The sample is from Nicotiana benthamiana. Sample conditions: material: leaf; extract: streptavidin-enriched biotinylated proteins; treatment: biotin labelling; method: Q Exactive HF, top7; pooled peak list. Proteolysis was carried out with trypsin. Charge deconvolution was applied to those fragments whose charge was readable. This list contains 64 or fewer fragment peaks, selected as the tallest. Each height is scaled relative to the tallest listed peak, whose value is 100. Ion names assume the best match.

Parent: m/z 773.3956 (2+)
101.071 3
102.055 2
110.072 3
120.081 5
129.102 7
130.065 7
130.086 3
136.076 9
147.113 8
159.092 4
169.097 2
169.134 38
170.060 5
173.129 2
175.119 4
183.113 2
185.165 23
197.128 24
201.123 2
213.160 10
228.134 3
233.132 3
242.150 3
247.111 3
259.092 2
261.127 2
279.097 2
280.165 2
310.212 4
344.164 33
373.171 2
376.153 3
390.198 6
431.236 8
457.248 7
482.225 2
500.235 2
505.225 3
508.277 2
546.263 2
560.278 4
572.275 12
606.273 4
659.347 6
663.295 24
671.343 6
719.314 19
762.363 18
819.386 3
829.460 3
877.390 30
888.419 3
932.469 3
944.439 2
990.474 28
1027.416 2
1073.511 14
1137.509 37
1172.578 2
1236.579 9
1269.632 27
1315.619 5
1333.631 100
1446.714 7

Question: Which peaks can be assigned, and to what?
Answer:
m/z 1333.631: y12
m/z 169.134: int. PV-28
m/z 1137.509: y10
m/z 344.164: int. PVM(ox)
m/z 877.390: y8
m/z 990.474: y9
m/z 1269.632: y12-64
m/z 197.128: int. PV
m/z 663.295: y6
m/z 185.165: a2
m/z 762.363: y7
m/z 1073.511: y10-64
m/z 572.275: int. PVM(ox)ID
m/z 213.160: b2
m/z 1236.579: y11
m/z 147.113: y1
m/z 129.102: y1-18
m/z 457.248: int. LPVM(ox)
m/z 1446.714: y13
m/z 390.198: y3
m/z 671.343: int. PVM(ox)IDV
m/z 1315.619: y12-18
m/z 310.212: b3
m/z 606.273: y5
m/z 130.086: y1-17
m/z 505.225: y4
m/z 233.132: int. M(ox)I-28
m/z 247.111: int. VM(ox)
m/z 376.153: int. M(ox)ID
m/z 102.055: immonium E
m/z 261.127: int. M(ox)I
m/z 1172.578: y11-64
m/z 373.171: y3-17

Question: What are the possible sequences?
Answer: VLPVM(ox)IDVGTDNEK
Conf.: 0.99

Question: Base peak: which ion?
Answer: m/z 1333.631 is y12: the last 12 residues (PVMIDVGTDNEK), charge 1+.